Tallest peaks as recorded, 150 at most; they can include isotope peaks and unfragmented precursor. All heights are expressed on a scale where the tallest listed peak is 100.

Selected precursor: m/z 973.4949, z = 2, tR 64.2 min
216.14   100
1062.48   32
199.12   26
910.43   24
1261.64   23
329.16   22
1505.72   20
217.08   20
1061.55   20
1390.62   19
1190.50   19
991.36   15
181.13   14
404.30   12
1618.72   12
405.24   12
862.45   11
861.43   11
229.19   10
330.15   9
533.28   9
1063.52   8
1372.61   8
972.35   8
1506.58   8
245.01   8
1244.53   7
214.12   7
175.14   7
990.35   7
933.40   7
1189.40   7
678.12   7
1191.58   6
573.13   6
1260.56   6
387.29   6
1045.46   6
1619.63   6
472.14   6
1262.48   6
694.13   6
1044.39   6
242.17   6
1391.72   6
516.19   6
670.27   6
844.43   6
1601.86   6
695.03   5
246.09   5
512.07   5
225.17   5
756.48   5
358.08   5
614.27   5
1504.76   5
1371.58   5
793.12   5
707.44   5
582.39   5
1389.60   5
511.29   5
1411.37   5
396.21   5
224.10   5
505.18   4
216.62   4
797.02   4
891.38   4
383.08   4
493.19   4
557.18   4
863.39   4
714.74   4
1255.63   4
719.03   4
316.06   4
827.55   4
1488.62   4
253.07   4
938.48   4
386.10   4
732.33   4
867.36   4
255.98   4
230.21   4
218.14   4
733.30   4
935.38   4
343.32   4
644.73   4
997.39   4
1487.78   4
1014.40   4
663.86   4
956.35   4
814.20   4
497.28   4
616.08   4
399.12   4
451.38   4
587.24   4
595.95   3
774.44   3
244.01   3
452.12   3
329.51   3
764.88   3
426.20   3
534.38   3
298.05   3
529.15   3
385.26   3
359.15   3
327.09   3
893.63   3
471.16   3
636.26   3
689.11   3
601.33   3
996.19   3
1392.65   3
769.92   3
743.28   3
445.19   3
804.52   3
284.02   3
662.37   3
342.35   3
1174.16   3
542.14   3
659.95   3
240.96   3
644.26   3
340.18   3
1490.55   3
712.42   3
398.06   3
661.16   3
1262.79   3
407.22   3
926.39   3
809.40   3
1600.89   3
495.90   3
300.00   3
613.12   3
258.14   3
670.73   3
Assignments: 404.30: y3, 533.28: y4, 861.43: y7, 1061.55: y9, 1260.56: y11, 1504.76: y13, 216.14: b2, 329.16: b3, 387.29: y3-NH3, 844.43: y7-NH3, 1372.61: y12-NH3, 199.12: b2-NH3, 938.48: b9-H2O, 534.38: y4 M+1
Suggested sequence: SQILDEAKAEAEQERTK
ID confidence: 0.99
Mass error: -0.0 ppm
Intensity explained: 24%
Bonds covered: 8 of 16
From protein: ATP synthase subunit b (atpF, P0ABA2)
Order not shown by the fragments: S1-Q2, D5-E6, A7-K8, A9-E10, A11-Q13, R15-K17

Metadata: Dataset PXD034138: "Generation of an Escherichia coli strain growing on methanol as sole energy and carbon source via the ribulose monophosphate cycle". Biological source: Escherichia coli. Sample details: material: cells. Digestion enzyme: trypsin. Instrument used: Orbitrap Fusion Lumos. The fragment scans are low resolution (about ±0.5 m/z).